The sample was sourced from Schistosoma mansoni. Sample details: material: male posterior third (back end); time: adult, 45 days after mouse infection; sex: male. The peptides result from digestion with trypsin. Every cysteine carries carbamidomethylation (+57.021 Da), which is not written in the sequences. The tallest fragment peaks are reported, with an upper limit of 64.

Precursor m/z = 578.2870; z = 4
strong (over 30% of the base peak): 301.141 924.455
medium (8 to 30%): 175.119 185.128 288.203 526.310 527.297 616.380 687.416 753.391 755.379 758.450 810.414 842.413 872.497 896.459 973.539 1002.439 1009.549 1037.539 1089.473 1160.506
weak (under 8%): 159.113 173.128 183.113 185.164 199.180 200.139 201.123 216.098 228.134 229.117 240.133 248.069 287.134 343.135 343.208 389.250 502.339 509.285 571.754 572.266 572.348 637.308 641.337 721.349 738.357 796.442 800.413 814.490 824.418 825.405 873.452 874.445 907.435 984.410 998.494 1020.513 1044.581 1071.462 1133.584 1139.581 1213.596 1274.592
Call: SVRPSPEGNLLASCSNDHTIR
Reliability: almost certain, 99%
Modified residues: only the fixed ones; Chemical formula: C94H156N32O34S; Calculated monoisotopic mass: 2309.1182 Da; Mass error: +0.3 ppm; Bond coverage: 16 of 20; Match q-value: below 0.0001; Residues whose order the peaks leave open: S1-R3, P4-S5, P6-E7
Fragment assignments:
  159.113 a2
  175.119 y1
  185.128 internal LA
  200.139 internal NL-28
  228.134 internal NL
  248.069 internal SC
  288.203 y2
  343.208 b3
  389.250 y3
  509.285 b5-18
  526.310 y4
  527.297 b5
  571.754 y10-18(2+)
  637.308 y11(2+)
  641.337 y5
  738.357 y6-17
  753.391 b7
  755.379 y6
  810.414 b8
  842.413 y7
  896.459 a9
  907.435 b9-17
  924.455 b9
  1002.439 y8
  1009.549 a10
  1020.513 b10-17
  1037.539 b10
  1071.462 y9-18
  1089.473 y9
  1133.584 b11-17
  1160.506 y10